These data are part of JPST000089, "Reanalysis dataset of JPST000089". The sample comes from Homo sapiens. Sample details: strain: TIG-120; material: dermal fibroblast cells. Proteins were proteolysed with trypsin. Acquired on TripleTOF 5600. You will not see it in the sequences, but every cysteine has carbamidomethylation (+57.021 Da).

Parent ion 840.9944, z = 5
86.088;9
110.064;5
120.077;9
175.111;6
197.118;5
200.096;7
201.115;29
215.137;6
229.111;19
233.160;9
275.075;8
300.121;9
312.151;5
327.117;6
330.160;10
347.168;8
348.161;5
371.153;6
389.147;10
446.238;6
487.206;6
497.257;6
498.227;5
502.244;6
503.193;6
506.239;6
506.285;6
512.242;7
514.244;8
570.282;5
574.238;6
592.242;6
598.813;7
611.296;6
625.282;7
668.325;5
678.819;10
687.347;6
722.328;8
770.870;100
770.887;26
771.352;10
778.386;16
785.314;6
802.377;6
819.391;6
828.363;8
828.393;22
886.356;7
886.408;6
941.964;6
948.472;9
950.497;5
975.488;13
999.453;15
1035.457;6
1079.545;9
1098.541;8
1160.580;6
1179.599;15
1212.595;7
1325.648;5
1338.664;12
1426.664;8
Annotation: {"300.121": "internal DPS", "312.151": "b3-H2O", "330.160": "b3", "389.147": "internal CLD", "503.193": "internal DICN", "514.244": "y13+++", "570.282": "y9++", "598.813": "y10++", "678.819": "y11++", "687.347": "b6-H2O", "722.328": "y12++", "770.870": "y13++", "771.352": "b13-NH3++", "828.363": "y14++", "975.488": "y8-NH3", "1160.580": "b10"}
Best match: DLTDFLENVLTCHVCLDICNIDPSCGFGSWRPSFR
Match confidence: 60%